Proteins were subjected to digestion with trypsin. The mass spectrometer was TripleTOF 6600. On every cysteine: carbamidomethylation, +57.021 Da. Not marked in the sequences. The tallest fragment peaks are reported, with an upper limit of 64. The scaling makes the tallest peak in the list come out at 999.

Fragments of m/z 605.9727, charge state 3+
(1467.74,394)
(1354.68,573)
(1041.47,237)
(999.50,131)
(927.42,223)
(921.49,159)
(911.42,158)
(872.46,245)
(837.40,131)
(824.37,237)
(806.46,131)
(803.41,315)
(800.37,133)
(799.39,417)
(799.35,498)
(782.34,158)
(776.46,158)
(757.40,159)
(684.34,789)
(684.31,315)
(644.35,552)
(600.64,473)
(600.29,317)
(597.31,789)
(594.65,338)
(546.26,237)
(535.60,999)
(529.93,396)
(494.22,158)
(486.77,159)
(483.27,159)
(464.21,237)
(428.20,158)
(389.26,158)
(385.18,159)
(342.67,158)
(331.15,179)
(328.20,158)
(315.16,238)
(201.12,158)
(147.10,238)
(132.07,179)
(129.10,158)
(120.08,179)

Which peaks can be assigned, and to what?
483.27 [y(4)]; 597.31 [y(6)]; 684.34 [y(7)]; 342.67 [y(7)++]; 799.35 [y(8)]; 927.42 [y(9)]; 464.21 [y(9)++]; 1041.47 [y(10)]; 1354.68 [y(13)]; 1467.74 [y(14)]; 535.60 [y(15)+++]; 201.12 [y(2)-NH3]; 328.20 [y(3)-H2O]; 782.34 [y(8)-NH3]; 331.15 [b(3)-H2O]; 644.35 [b(6)-H2O]; 872.46 [b(8)-NH3]; 999.50 [b(9)-H2O]; 600.29 [precursor-NH3+++]; 315.16 [int(SIN)]; 600.64 [precursor-NH3+++ iso1]; 800.37 [y(8) iso1]

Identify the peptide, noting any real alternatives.
NPHLISINQDSGGHQAK (near certain, 99%)